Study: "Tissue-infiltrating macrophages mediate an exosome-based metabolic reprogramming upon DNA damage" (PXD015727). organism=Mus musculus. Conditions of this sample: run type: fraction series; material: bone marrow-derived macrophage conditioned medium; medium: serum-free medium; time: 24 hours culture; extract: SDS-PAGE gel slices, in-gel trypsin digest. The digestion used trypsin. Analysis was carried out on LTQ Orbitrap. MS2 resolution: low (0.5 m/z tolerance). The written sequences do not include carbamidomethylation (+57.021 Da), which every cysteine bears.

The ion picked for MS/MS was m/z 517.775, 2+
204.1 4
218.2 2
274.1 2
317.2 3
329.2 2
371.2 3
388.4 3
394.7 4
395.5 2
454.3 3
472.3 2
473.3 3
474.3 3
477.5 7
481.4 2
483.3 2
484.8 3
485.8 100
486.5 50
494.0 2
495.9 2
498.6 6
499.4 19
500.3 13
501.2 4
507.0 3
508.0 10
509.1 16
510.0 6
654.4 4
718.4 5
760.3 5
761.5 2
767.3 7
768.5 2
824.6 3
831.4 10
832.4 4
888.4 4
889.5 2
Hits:
1. RAASNM(+15.99)ALGK 0.90
PTMs: oxidation on M6 | Theoretical neutral mass: 1033.5339 Da | Explained intensity: 21% | Protein: Serine/threonine-protein phosphatase 5 (Ppp5c, Q60676) | Measured neutral mass: 1033.535 Da | Residues whose order the peaks leave open: R1-N5
Peak assignments:
  204.1 y2
  317.2 y3
  371.2 y4-NH3
  388.4 y4
  472.3 a5
  483.3 b5-NH3
  500.3 b5
  501.2 b5 13C
  509.1 prec-H2O++
  831.4 b8
  832.4 b8 13C
  888.4 b9
  889.5 b9 13C